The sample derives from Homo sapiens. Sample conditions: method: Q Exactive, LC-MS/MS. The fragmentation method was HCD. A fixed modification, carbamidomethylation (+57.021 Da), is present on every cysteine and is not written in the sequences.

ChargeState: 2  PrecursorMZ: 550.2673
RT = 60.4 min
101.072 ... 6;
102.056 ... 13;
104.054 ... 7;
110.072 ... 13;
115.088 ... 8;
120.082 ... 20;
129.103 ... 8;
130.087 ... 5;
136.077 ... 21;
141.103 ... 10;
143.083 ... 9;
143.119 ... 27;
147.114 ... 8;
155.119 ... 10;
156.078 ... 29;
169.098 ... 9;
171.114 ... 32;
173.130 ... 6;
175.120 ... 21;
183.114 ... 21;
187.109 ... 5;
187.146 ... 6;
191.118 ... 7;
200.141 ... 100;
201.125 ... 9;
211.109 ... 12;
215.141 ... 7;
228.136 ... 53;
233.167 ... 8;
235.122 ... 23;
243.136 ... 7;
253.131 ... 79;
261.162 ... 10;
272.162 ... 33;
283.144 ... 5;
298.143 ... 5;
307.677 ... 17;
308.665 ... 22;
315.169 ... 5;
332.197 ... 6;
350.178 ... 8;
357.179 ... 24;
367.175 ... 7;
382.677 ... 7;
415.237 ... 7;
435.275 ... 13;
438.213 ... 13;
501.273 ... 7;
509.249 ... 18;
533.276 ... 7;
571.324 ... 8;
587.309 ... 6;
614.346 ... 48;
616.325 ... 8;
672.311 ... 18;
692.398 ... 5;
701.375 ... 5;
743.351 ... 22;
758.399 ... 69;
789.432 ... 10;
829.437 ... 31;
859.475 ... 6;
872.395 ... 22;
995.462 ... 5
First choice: NLEAYAANPH - 99%
PTMs: none
Formula: C48H70N14O16
Monoisotopic mass: 1098.5094 Da
Bonds covered: 8 of 9
Protein's organism: Homo sapiens
Residues whose order the peaks leave open: N1-L2
Annotation:
200.14 a2
253.13 y2
228.14 b2
156.08 y1
357.18 b3
235.12 y2-H2O
743.35 y7
872.40 y8
136.08 immonium Y
672.31 y6
509.25 y5
438.21 y4
110.07 immonium H
102.06 immonium E
211.11 b2-NH3
143.08 internal AA
115.09 internal AA-CO
215.14 internal LE-CO
367.18 y3
243.14 internal LE
283.14 internal ANP